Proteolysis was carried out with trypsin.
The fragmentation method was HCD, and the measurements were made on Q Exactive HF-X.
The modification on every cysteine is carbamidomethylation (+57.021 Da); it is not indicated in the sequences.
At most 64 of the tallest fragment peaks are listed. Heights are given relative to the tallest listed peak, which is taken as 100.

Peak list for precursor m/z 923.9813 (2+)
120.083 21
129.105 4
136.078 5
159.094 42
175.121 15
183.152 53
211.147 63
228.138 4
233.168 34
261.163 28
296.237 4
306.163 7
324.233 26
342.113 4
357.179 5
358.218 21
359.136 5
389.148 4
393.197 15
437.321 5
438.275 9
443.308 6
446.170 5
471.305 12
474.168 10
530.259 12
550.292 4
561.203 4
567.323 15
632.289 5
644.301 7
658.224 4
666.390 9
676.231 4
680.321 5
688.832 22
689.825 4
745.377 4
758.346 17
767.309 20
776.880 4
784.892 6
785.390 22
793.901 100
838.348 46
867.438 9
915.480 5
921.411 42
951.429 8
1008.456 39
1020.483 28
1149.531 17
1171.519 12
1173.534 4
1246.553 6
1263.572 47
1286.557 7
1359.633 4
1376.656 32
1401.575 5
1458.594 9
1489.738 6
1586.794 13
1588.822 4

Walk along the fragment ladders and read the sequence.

A precursor at m/z 923.9813 with charge 2+ means a neutral mass of 1845.948 Da.

From a start of water plus a proton (19.018), the y ions read from the C-terminal end:
y1 175.121: +156.103 = R
y2 306.163: +131.042 = M
y3 393.197: +87.034 = S
y4 530.259: +137.062 = H
y5 644.301: +114.042 = N
y6 758.346: +114.045 = N
y7 921.411: +163.065 = Y
y8 1020.483: +99.072 = V
y9 1149.531: +129.048 = E
y10 1263.572: +114.041 = N
y11 1376.656: +113.084 = L/I
y12 1489.738: +113.082 = L/I
y13 1586.794: +97.056 = P
Subtract the last y ion from the whole peptide (MH+): 260.16 = a gap consistent with F + L/I

b ladder from the N-terminus, baseline proton = 1.007:
b2 261.163: +260.156 = a gap consistent with F + L/I
b3 358.218: +97.055 = P
b4 471.305: +113.087 = L/I

These steps get as far as [260.156]PLLNEVYNNHSMR, leaving the gaps open. Any L could be I.

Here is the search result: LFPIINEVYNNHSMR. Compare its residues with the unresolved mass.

The gap of 260.156 is LF, calculated 260.152.
Its calculated mass is 1845.920 Da, and the precursor gives 1845.948.

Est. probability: 0.99
Identified fragments: 120.083 [immonium F], 136.078 [immonium Y], 175.121 [y1], 183.152 [PI-28 internal], 211.147 [PI internal], 228.138 [IN internal], 233.168 [a2], 261.163 [b2], 306.163 [y2], 324.233 [PII internal], 357.179 [INE internal], 358.218 [b3], 393.197 [y3], 438.275 [PIIN internal], 443.308 [a4], 471.305 [b4], 530.259 [y4], 567.323 [PIINE internal], 632.289 [y10^2], 644.301 [y5], 666.390 [PIINEV internal], 680.321 [y11-17^2], 688.832 [y11^2], 745.377 [y12^2], 758.346 [y6], 784.892 [y13-18^2], 785.390 [y13-17^2], 793.901 [y13^2], 867.438 [y14^2], 921.411 [y7], 1020.483 [y8], 1149.531 [y9], 1246.553 [y10-17], 1263.572 [y10], 1359.633 [y11-17], 1376.656 [y11], 1489.738 [y12], 1586.794 [y13]